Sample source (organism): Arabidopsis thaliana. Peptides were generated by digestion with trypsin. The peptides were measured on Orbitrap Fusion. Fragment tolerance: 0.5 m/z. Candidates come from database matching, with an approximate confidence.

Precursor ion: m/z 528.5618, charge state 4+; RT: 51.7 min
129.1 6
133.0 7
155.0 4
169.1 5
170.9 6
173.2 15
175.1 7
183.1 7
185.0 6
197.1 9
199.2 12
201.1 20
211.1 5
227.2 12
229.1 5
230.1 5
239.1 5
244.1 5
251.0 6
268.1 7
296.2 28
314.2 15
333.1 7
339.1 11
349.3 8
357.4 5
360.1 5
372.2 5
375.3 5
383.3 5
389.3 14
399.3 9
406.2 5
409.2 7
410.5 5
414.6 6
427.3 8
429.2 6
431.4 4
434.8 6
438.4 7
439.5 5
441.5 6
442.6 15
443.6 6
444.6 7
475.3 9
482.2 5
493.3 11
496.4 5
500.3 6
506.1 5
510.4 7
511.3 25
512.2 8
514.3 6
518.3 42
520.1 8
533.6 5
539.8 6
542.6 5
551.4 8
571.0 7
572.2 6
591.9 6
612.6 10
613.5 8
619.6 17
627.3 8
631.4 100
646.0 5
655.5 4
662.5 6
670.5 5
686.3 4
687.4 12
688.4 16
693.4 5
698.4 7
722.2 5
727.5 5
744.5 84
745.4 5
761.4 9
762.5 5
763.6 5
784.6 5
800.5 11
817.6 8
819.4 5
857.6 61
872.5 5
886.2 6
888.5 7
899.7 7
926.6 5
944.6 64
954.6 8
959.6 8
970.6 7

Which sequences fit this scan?
1. M(ox)KESIGVIPGLAVILVGDRK (prob. 90%)

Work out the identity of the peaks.
475.3 [y4]; 619.6 [y12++]; 662.5 [b6]; 687.4 [y6]; 744.5 [b7-NH3]; 745.4 [b7-NH3 isotope]; 761.4 [b7]; 762.5 [b7 isotope]; 800.5 [y7]; 857.6 [b8-NH3]; 899.7 [y8]; 970.6 [y9]

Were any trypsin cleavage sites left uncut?
Number missed: 2, directly after K2 and R19.

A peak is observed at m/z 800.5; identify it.
The ion y7 accounts for m/z 800.5: the last 7 residues (ILVGDRK), charge 1+.